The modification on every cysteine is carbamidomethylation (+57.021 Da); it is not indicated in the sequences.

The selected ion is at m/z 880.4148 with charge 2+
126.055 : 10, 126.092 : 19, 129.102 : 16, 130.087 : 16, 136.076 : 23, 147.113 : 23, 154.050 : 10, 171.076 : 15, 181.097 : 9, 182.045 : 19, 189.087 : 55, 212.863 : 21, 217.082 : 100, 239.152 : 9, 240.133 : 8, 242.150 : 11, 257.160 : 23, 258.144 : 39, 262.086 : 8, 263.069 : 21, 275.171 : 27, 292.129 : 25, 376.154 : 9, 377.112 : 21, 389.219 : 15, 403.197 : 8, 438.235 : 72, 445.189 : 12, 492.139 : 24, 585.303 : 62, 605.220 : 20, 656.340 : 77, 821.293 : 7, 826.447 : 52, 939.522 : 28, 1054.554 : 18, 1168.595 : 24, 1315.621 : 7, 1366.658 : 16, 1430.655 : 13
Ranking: {"SEIDM(+15.99)NDIK(+42.01)AFYQK": "secure"}
Modified residues: oxidation on M5 and acetylation on K9
Calculated monoisotopic mass: 1758.8135 Da
Protein's organism: Homo sapiens
Observed mass: 1758.815 Da
Identified fragments: [(217.082, "b2"), (656.340, "y5"), (438.235, "y3"), (585.303, "y4"), (189.087, "a2"), (826.447, "y6"), (258.144, "y2-NH3"), (939.522, "y7"), (275.171, "y2"), (292.129, "internal YQ"), (492.139, "internal DM(+15.99)ND"), (1168.595, "y9"), (136.076, "immonium Y"), (147.113, "y1"), (257.160, "y2-H2O"), (377.112, "internal DM(+15.99)N"), (263.069, "internal DM(+15.99)"), (126.092, "immonium K(ac)-NH3"), (1054.554, "y8"), (130.087, "y1-NH3"), (129.102, "y1-H2O"), (1366.658, "y11-CH4SO"), (389.219, "internal K(+42.01)AF"), (1430.655, "y11"), (445.189, "b4"), (242.150, "internal K(+42.01)A"), (376.154, "internal IDM(+15.99)"), (262.086, "internal M(+15.99)N"), (821.293, "b7"), (1315.621, "y10")]

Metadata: Derived from Homo sapiens. Recorded for this sample: strain: SGBS; material: differentiating adipocytes (cells); treatment: adipogenic differentiation; extract: acetyl-lysine immunoaffinity enriched peptides. Enzyme used for proteolysis: trypsin. Instrument of acquisition: Q Exactive HF.